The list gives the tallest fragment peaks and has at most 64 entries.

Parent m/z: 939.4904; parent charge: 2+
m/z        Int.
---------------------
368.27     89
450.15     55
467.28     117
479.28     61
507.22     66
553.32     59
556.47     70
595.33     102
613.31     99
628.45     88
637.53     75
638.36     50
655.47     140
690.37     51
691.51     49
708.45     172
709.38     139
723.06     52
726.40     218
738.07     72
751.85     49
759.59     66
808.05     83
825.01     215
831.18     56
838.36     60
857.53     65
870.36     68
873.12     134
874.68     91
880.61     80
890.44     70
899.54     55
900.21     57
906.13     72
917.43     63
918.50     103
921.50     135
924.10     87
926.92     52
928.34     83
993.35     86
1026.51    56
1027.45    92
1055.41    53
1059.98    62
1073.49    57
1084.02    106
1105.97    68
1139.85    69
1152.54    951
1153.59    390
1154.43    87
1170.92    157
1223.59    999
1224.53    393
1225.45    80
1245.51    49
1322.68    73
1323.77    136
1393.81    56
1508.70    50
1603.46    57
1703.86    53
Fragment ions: b5-H2O at 467.28, b7 at 655.47, b8-H2O at 708.45, b8 at 726.40, b10 at 880.61, b11 at 1027.45, y9 at 1055.41, y10 at 1152.54, y10 iso1 at 1153.59, y11 at 1223.59, y11 iso1 at 1224.53, y12 at 1322.68, y13 at 1393.81, b17 at 1703.86
Likeliest peptide: GITVNAVAPGFIDTDMTR, probability 0.99
Mass error: +16.5 ppm | Share of listed intensity explained: 49% | Bond coverage: 8 of 17 | Neutral mass: 1876.966 Da | Stretches of unproven order: G1-N5, I12-T17

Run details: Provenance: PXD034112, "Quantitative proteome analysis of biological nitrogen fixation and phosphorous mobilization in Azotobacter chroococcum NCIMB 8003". Sample conditions: organism: Azotobacter chroococcum; strain: NCIMB 8003; material: cells. Proteolytic enzyme: trypsin. Instrument: Orbitrap Fusion (fragmentation by CID). Expect fragment mass errors of up to 0.5 m/z.